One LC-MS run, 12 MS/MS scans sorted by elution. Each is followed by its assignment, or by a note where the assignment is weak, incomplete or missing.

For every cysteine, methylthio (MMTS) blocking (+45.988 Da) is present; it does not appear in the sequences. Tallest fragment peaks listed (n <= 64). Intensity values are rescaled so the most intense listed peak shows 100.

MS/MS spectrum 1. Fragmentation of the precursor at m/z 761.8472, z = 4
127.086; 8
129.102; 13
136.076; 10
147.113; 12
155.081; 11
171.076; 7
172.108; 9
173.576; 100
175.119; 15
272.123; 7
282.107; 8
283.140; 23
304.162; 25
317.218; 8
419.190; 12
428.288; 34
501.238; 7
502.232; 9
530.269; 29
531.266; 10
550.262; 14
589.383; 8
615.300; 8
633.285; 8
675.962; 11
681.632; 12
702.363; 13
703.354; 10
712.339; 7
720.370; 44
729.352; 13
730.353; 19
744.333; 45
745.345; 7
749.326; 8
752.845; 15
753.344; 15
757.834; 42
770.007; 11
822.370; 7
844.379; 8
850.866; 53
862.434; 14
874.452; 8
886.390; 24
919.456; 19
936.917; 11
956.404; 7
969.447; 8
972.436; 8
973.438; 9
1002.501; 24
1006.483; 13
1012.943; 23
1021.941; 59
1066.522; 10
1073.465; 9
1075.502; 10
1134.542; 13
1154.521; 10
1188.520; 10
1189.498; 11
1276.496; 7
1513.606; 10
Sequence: GPP[Oxidation]GPQGLPGQP[Oxidation]GTAGEP[Oxidation]GRDGNP[Oxidation]GSDGQP[Oxidation]GR, 35%
Fragment assignments:
y(1) +R 175.12
y(5) 530.27
y(11) 1073.47
y(15)++ 757.83
y(17)++ +GE 850.87
y(18)++ +A 886.39
y(19)++ +T 936.92
y(21)++ +P[Oxidation]G 1021.94
y(21)+++ 681.63
b(2) +GP 155.08
b(6) 550.26
b(8) +GL 720.37
b(10) +PG 874.45
b(11) +Q 1002.50
y(15)-NH3++ 749.33
y(20)-H2O++ 956.40
y(21)-H2O++ 1012.94
b(8)-H2O 702.36
b(8)-NH3 703.35
a(2) 127.09
int P[Oxidation]G 171.08
int P[Oxidation]GT 272.12
int GPQ 283.14

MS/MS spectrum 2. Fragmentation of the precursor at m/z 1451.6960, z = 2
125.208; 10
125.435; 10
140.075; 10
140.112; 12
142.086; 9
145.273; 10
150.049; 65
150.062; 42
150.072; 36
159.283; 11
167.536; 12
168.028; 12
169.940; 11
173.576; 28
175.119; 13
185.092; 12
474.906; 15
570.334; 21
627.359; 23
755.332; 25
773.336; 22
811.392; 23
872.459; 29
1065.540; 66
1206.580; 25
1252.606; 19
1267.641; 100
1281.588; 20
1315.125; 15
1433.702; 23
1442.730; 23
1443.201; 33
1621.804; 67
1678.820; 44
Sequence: GPTGSAGTSGPP[Oxidation]GLAGPP[Oxidation]GSP[Oxidation]GPQGSTGPQGIR, 30%
Fragment assignments:
y(1) +R 175.12
y(5) 570.33
y(6) +G 627.36
y(9) +GST 872.46
y(13) 1267.64
y(17) 1621.80
y(17)++ 811.39
y(18) +G 1678.82
y(23)++ 1065.54
b(10) 773.34
b(16) 1281.59
y(30)-H2O++ 1315.13
b(10)-H2O 755.33
b(15)-H2O 1206.58
precursor-NH3++ 1443.20

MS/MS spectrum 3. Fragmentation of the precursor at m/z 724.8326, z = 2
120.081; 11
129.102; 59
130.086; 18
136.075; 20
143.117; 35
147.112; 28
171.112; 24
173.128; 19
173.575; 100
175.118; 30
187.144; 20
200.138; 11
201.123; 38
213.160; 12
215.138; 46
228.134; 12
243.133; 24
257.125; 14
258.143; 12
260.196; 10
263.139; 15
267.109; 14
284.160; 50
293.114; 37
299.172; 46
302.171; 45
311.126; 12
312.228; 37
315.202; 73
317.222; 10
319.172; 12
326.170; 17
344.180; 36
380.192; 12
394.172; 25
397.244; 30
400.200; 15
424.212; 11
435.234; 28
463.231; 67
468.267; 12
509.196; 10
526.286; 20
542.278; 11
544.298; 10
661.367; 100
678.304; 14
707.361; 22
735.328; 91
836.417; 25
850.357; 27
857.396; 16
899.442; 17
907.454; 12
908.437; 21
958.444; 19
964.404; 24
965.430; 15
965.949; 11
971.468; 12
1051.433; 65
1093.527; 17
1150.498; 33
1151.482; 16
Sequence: GIQVSNN[Deamidated]GPCLGSR, 99%
Backbone bonds with an ion: 9 of 13
From protein: Long-chain-fatty-acid--CoA ligase 1 (Acsl1, P41216)
Residues the ladder does not order: G1-I2, P9-L11, G12-S13
Fragment assignments:
y(1) +R 175.12
y(3) +GS 319.17
y(6) +PCL 678.30
y(7) +G 735.33
y(8) +N[Deamidated] 850.36
y(9) +N 964.40
y(10) +S 1051.43
y(11) +V 1150.50
b(2) +GI 171.11
b(3) +Q 299.17
a(2) 143.12
int LGS 258.14

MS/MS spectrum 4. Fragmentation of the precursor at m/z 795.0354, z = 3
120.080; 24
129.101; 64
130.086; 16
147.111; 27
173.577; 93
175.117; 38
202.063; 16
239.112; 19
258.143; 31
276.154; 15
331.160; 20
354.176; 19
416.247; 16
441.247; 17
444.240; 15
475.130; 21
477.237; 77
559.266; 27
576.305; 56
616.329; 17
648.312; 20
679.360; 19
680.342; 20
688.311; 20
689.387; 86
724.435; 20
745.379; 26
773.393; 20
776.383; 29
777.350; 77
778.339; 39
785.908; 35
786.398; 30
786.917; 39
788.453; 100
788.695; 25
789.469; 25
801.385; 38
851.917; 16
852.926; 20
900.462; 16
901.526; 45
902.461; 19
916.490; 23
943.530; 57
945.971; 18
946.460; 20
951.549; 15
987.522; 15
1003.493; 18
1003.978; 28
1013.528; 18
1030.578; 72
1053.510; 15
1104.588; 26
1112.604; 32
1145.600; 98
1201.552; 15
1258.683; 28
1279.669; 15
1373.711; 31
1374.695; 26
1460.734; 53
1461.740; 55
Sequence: QCVDSTLTEEDKAHATAFIEK selected as M+1, 90%
Backbone bonds with an ion: 8 of 20
From protein: ABPA3 (Scgb1b3, J3QJY4)
Residues the ladder does not order: Q1-V3, T6-E9, E10-K12, H14-I19
Fragment assignments:
y(1) +K 147.11
y(2) +E 276.15
y(8) 916.49
y(9) +A 987.52
y(12)++ +EDK 680.34
y(16)++ 902.46
y(17)++ +S 945.97
y(18)++ +D 1003.49
y(1)-H2O 129.10
y(1)-NH3 130.09
y(2)-H2O 258.14
y(14)-H2O++ 786.40
b(4)-NH3 475.13
precursor-H2O+++ 788.70
imm. F 120.08

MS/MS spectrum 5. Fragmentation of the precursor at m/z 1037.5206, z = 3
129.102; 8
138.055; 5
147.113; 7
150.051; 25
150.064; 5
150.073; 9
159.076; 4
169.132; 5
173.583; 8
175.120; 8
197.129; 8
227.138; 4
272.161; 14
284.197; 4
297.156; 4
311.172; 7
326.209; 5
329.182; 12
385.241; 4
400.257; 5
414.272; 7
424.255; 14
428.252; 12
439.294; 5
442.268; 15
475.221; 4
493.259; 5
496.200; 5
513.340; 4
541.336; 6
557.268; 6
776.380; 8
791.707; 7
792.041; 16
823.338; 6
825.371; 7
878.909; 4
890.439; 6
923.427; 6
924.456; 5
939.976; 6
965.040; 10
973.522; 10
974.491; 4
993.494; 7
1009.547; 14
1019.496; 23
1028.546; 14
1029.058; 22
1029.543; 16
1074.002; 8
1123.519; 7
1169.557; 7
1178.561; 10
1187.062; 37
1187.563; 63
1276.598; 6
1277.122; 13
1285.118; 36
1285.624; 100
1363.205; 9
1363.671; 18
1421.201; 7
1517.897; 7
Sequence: SAILGVPVPEGPDKGDRPHTYFGPETSASK selected as M+1, 90%
Backbone bonds with an ion: 11 of 29
From protein: Alpha-N-acetylgalactosaminide alpha-2,6-sialyltransferase 2 (St6galnac2, P70277)
Residues the ladder does not order: S1-A2, P7-V8, P9-E10, G11-H19, T20-F22, G23-E25, T26-S29
Fragment assignments:
y(1) +K 147.11
y(5) 493.26
y(8) +GPE 776.38
y(11) +TYF 1187.56
y(20)++ 1074.00
y(22)++ +PE 1187.06
y(24)++ +PV 1285.12
b(2) +SA 159.08
b(3) +I 272.16
b(4) +L 385.24
b(5) +G 442.27
b(6) +V 541.34
y(1)-H2O 129.10
y(11)-H2O 1169.56
y(22)-NH3++ 1178.56
y(24)-NH3++ 1276.60
b(5)-H2O 424.26
a(5) 414.27
a(6) 513.34
int ILG 284.20
y(24)++ 13C 1285.62

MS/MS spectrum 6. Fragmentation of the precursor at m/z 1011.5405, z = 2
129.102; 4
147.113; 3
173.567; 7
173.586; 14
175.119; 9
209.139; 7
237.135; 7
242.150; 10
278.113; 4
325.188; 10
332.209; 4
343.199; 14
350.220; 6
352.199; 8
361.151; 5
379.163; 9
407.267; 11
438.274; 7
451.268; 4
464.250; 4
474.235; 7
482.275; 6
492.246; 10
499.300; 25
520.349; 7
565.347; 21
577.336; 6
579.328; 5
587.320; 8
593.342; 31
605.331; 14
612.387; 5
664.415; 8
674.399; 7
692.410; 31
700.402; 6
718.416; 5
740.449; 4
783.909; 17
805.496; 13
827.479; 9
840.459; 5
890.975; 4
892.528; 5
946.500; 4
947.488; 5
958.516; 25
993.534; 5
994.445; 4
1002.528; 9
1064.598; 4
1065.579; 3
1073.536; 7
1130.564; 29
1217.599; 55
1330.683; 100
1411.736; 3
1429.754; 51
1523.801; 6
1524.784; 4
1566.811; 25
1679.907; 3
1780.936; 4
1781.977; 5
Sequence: IQTLHVLSGDMSQLPAGVR, 99%
Backbone bonds with an ion: 14 of 18
From protein: Phosphoenolpyruvate carboxykinase [GTP], mitochondrial (Pck2, Q8BH04)
Residues the ladder does not order: I1-Q2, P15-V18
Fragment assignments:
y(1) +R 175.12
y(5) 499.30
y(6) +L 612.39
y(7) +Q 740.45
y(8) +S 827.48
y(9) +M 958.52
y(10) +D 1073.54
y(11) +G 1130.56
y(12) +S 1217.60
y(13) +L 1330.68
y(14) +V 1429.75
y(15) +H 1566.81
y(15)++ 783.91
y(16) +L 1679.91
y(16)++ 840.46
y(17) +T 1780.94
y(17)++ 890.98
b(2) +IQ 242.15
b(3) +T 343.20
b(5) +LH 593.34
b(6) +V 692.41
b(7) +L 805.50
b(8) +S 892.53
b(14) 1523.80
y(5)-NH3 482.28
y(14)-H2O 1411.74
y(18)-NH3++ 946.50
b(3)-H2O 325.19
b(4)-H2O 438.27
b(6)-H2O 674.40
a(5) 565.35
a(6) 664.42
int HV-CO 209.14
int HV 237.14
int LHV 350.22
int TLH 352.20
int TLHV 451.27

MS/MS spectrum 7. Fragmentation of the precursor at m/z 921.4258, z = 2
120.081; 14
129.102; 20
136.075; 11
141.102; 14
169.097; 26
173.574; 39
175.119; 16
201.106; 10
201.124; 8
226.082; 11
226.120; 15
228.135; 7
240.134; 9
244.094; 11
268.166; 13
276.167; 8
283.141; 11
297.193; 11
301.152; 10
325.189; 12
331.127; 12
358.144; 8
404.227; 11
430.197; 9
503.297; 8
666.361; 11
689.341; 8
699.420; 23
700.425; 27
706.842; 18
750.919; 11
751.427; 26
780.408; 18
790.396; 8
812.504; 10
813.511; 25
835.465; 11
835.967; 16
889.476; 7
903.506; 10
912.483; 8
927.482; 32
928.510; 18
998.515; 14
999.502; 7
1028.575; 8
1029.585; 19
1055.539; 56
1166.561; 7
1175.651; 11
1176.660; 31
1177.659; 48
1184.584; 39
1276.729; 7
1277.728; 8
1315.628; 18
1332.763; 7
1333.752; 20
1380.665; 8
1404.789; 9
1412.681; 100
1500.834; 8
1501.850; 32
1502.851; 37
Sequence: VSNEPMEGAFNYVQTR, 99%
Backbone bonds with an ion: 13 of 15
From protein: Prolactin-inducible protein homolog (Pip, P02816)
Residues the ladder does not order: V1-N3
Fragment assignments:
y(1) +R 175.12
y(2) +T 276.17
y(3) +Q 404.23
y(4) +V 503.30
y(5) +Y 666.36
y(6) +N 780.41
y(7) +F 927.48
y(8) +A 998.52
y(9) +G 1055.54
y(10) +E 1184.58
y(11) +M 1315.63
y(12) +P 1412.68
y(12)++ 706.84
b(3) +VSN 301.15
b(4) +E 430.20
y(10)-H2O 1166.56
b(2)-H2O 169.10
b(3)-H2O 283.14
int SNE 331.13
int EPM 358.14
imm. F 120.08
imm. Y 136.08

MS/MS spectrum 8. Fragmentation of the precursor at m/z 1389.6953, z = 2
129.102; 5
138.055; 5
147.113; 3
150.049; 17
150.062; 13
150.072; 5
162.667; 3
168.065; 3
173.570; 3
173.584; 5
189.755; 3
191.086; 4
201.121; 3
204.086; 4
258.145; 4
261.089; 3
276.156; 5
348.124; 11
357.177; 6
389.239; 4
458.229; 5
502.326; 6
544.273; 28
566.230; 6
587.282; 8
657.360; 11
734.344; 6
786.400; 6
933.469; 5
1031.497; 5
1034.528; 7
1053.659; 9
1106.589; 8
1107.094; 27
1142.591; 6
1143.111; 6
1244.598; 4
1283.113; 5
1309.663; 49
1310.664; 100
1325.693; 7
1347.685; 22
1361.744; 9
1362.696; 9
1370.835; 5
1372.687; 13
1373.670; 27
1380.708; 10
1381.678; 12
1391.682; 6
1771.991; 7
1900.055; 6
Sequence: SMEFAPSEGAGTQDSTKPLEVLLLEK selected as M+1, 55%; else SMEFAPSEGAGTQ[Deamidated]DSTKPLEVLLLEK, 35%
Either deamidation, or the instrument picked a heavier isotope.
From protein: Homeobox protein cut-like 1 (Cux1, P53564)
Fragment assignments for the first candidate:
y(1) +K 147.11
y(2) +E 276.16
y(3) +L 389.24
y(4) +L 502.33
y(9) 1053.66
y(21)++ 1106.59
b(3) +SME 348.12
b(5) +FA 566.23
y(1)-H2O 129.10
y(2)-H2O 258.15
a(2) 191.09
y(21)++ 13C 1107.09

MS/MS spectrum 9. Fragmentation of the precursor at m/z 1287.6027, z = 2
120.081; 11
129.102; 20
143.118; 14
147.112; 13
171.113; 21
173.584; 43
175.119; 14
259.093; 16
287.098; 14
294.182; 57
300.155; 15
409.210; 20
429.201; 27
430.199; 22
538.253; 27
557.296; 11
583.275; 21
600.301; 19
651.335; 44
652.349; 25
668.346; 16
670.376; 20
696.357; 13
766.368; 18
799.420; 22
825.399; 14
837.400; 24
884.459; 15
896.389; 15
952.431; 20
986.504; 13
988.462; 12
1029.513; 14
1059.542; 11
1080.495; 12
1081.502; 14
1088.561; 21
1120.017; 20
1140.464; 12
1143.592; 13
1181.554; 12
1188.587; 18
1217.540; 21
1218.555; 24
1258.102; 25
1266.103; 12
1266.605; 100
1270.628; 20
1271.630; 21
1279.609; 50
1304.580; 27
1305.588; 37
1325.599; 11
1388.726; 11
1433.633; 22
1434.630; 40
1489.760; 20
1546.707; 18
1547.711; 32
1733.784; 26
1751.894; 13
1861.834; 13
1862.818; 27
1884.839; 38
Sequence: no confident match

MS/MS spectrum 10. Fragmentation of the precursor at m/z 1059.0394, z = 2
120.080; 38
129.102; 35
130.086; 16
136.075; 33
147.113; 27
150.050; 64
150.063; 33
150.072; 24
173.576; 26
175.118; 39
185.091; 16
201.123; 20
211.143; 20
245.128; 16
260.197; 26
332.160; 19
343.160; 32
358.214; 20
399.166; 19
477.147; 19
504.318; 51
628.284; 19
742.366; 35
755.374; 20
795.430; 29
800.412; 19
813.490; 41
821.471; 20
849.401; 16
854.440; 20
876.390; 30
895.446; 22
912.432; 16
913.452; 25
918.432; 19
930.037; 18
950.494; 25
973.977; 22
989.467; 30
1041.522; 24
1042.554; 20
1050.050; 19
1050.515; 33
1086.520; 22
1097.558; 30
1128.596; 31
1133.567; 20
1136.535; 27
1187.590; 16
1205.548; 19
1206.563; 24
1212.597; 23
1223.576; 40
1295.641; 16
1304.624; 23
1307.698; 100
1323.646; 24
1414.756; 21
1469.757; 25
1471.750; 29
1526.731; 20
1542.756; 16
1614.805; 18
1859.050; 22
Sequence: AVIGD[Dehydrated]HGDEIFSVFGSPFLK, 70%; else AVIGDHGD[Dehydrated]EIFSVFGSPFLK, 10%
The fragments leave the site open.
Fragment assignments for the first candidate:
y(1) +K 147.11
y(2) +L 260.20
y(4) +PF 504.32
y(7) +FGS 795.43
y(10) +FSV 1128.60
y(14) 1542.76
y(18)++ 973.98
b(9) 876.39
b(10) +I 989.47
b(11) +F 1136.54
b(12) +S 1223.58
b(15) +VFG 1526.73
y(1)-H2O 129.10
y(1)-NH3 130.09
b(12)-H2O 1205.55
b(13)-H2O 1304.62
precursor-H2O++ 1050.05
precursor-NH3++ 1050.52
int SPF 332.16
int PFL 358.21
imm. F 120.08

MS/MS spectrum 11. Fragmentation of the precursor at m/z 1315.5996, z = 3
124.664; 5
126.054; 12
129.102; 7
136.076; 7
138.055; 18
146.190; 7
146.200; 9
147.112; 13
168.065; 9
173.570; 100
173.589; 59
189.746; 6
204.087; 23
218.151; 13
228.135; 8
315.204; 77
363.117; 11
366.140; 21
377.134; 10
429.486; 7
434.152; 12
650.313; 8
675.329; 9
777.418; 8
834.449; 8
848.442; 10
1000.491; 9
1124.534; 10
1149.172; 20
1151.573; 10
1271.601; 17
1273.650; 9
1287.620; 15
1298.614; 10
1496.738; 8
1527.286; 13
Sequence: INCVAPGTIYSQTAVDNYGEMGQTLFEM[Oxidation]AFDSIPAK selected as M+1, 85%
Backbone bonds with an ion: 9 of 35
From protein: Peroxisomal trans-2-enoyl-CoA reductase (Pecr, Q99MZ7)
Residues the ladder does not order: I1-N2, V4-L25, E27-M28, F30-I33
Fragment assignments:
y(1) +K 147.11
y(2) +A 218.15
y(3) +P 315.20
y(7) 777.42
y(8) +A 848.44
y(10) +EM[Oxidation] 1124.53
y(11) +F 1271.60
b(2) +IN 228.14
b(3) +C 377.13
y(1)-H2O 129.10
int NCV 363.12
int NCVA 434.15
imm. Y 136.08

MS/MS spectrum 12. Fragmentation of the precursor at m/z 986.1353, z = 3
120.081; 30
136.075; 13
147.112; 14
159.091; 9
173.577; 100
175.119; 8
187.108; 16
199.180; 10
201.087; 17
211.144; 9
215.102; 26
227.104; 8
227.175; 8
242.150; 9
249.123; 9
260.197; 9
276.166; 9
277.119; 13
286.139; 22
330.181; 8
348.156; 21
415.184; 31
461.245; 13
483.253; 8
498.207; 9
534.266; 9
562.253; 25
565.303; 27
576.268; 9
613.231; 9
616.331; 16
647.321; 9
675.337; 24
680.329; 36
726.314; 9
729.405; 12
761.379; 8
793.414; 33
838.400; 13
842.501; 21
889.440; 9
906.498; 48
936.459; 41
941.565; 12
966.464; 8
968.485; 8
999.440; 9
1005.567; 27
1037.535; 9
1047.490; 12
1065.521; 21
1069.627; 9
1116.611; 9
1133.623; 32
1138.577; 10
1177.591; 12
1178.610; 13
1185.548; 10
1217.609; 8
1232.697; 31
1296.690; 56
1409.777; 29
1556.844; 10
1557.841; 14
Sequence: LLEETQLDMSEFDNLLQPIIDTCTK selected as M+1, 80%; else LLEETQLDMSEFDN[Deamidated]LLQPIIDTCTK, 10%
Either deamidation, or the instrument picked a heavier isotope.
From protein: Calcium homeostasis endoplasmic reticulum protein (Cherp, Q8CGZ0)
Fragment assignments for the first candidate:
y(1) +K 147.11
y(4) +TCT 498.21
y(5) +D 613.23
y(6) +I 726.31
y(8) +PI 936.46
y(10) +LQ 1177.59
y(20)++ 1185.55
b(2) +LL 227.18
y(9)-NH3 1047.49
a(2) 199.18
imm. F 120.08

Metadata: Source organism: Mus musculus. The sample: material: lacrimal gland; strain: BALB/c; health: healthy control; time: 38 weeks of age; extract: urea lysate, S-Trap tryptic digest. The digesting enzyme was trypsin. Precursors were fragmented using HCD; instrument: Orbitrap Fusion ETD.